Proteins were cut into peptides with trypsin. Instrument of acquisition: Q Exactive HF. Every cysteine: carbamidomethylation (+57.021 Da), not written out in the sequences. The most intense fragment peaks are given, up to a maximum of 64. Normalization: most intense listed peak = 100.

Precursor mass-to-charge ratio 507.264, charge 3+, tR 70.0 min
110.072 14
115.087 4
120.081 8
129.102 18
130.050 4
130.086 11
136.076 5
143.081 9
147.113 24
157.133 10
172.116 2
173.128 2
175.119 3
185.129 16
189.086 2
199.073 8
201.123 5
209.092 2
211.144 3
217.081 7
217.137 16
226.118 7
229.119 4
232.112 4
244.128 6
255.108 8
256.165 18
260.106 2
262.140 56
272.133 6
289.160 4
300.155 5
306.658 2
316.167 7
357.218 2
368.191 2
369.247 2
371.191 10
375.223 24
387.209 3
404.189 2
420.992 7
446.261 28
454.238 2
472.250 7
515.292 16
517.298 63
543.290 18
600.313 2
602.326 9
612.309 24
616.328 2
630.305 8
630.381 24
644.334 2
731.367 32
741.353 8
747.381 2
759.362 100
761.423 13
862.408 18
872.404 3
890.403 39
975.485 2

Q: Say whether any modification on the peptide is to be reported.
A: Affirmative: deamidation on N13.

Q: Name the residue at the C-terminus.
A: Lysine, i.e. K.

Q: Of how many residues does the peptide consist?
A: Peptide length = 14 residues.

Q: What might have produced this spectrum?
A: {"DRLSASEMIAALN(deam)K": "99%"}

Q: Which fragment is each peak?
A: 759.362 (b7) | 517.298 (y5) | 262.140 (y2) | 890.403 (b8) | 731.367 (a7) | 446.261 (y4) | 375.223 (y3) | 612.309 (b6-H2O) | 630.381 (y6) | 147.113 (y1) | 129.102 (y1-H2O) | 256.165 (internal IAA) | 862.408 (a8) | 543.290 (b5) | 185.129 (internal IA) | 515.292 (a5) | 761.423 (y7) | 130.086 (y1-NH3) | 157.133 (internal IA-CO) | 371.191 (internal AALN(deam)) | 143.081 (internal AA) | 741.353 (b7-H2O) | 199.073 (internal SE-H2O) | 255.108 (b2-NH3) | 472.250 (b4) | 217.081 (internal SE) | 316.167 (internal MIA) | 244.128 (y2-H2O) | 272.133 (b2) | 201.123 (internal LS) | 300.155 (internal ALN(deam)) | 115.087 (internal AA-CO) | 229.119 (internal LN(deam)) | 387.209 (internal MIAA) | 368.191 (b3-NH3) | 369.247 (internal IAAL) | 306.658 (b6-H2O++) | 173.128 (internal LS-CO) | 189.086 (internal SE-CO) | 454.238 (b4-H2O)